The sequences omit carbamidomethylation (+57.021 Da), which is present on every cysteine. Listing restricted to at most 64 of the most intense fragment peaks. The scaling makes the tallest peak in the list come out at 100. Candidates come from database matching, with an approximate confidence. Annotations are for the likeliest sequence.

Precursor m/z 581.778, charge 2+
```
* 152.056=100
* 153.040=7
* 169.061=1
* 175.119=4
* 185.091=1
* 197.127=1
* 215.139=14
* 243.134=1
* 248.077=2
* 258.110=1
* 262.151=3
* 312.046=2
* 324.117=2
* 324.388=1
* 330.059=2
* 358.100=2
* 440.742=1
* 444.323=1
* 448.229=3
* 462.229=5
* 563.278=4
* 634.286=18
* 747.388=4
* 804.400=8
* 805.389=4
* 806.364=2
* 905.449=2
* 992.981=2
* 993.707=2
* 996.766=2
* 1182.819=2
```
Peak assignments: 175.119 is y1 +R | 262.151 is y2 +S | 448.229 is y3 +W | 634.286 is y5 +AD | 747.388 is y6 +L | 804.400 is y7 +G | 905.449 is y8 +T | 258.110 is b3 +GAE
Putative peptide: GAETGLADWSR (confidence 99%)
Modifications: none
Formula: C49H75N15O18
Share of listed intensity explained: 21%
Cleavages seen: 7 of 10
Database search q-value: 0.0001
Observed mass: 1161.541 Da
Order not fixed by the main ion series: G1-E3, A7-D8

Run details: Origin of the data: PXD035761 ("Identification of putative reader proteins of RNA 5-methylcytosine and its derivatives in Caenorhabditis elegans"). The biological source of the sample is Caenorhabditis elegans. Sample conditions: material: whole worm lysate, RNA bait pulldown; time: gravid adult; medium: NGM plates with E. coli HB101. Digestion was done with trypsin. The instrument used was Q Exactive. Multiply charged fragments may be listed at their singly charged m/z, since the data were charge-deconvoluted.